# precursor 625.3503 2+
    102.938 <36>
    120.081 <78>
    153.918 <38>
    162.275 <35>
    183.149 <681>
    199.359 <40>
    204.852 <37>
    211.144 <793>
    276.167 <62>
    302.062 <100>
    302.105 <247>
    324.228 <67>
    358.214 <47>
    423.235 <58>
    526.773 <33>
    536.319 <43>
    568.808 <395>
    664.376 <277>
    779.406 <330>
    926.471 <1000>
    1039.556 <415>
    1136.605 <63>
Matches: {"LPIFDQIFTR": "confident"}
Modified residues: none | Bond coverage: 8 of 9 | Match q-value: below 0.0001 | From protein: DNA mismatch repair protein MutS (mutS, A0A3Q8CSI7) | Residues: 641-650 | Order not shown by the fragments: T9-R10
What each peak is: 276.167 y2, 423.235 y3, 536.319 y4, 664.376 y5, 779.406 y6, 926.471 y7, 1039.556 y8, 1136.605 y9, 568.808 y9 2+, 211.144 b2, 324.228 b3, 183.149 a2, 358.214 int(PIF), 120.081 Imm-F

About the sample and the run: Label-free proteomics of water kefir lactic acid bacteria (Lactobacillus nagelii and Lactobacillus hordei) grown alone or in co-culture with Saccharomyces cerevisiae, to predict metabolic exchange between bacteria and yeast. Cultures were grown in water kefir medium for 10 h in triplicate; this dataset holds a single-culture L. hordei run. Experimental condition: organism: Liquorilactobacillus hordei; strain: TMW 1.1822; material: whole culture cells; treatment: none (single culture); time: 10 hour; medium: water kefir medium. Protein digestion was performed with trypsin. Data were collected with HCD fragmentation on Q Exactive HF.